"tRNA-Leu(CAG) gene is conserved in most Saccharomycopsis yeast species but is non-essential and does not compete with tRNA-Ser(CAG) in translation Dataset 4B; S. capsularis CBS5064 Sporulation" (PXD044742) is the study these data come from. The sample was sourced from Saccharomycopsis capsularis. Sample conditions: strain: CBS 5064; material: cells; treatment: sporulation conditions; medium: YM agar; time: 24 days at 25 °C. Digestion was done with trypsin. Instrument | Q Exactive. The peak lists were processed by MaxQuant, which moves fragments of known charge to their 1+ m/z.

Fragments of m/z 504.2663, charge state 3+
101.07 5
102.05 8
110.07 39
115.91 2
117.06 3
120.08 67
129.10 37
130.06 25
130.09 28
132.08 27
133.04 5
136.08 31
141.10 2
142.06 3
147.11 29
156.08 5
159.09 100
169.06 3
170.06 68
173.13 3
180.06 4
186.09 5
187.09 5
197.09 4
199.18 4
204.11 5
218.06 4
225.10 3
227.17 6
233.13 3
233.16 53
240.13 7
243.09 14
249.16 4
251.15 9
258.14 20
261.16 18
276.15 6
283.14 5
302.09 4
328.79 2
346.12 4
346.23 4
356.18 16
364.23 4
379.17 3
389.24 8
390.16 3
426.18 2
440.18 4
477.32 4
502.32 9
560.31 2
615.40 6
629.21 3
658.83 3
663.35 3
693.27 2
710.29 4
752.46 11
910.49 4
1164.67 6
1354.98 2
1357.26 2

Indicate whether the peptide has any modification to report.
Yes, namely carbamidomethylation on C2.

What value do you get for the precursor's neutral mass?
The neutral mass is 1509.777 Da, from (m/z − 1.00728) × 3.

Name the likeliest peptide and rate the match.
WC[Carbamidomethyl]GQNLHLLLEK [99%]

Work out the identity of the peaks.
immonium W (159.09), immonium H (110.07), y1-H2O (129.10), y1 (147.11), y1-NH3 (130.09), y2-H2O (258.14), y6 (752.46), y4 (502.32), immonium E (102.05), y3 (389.24), y5 (615.40), y10 (1164.67), y2 (276.15), immonium C(cam) (133.04), immonium Q (101.07), int. C[Carbamidomethyl]GQ (346.12), b7-NH3++ (440.18), int. LHL (364.23), int. LHLL (477.32), b5-NH3 (629.21)

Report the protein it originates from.
Type 2C protein phosphatase (DASC09_039910, A0AAV5QQ40, Saccharomycopsis crataegensis), residues 116 to 127.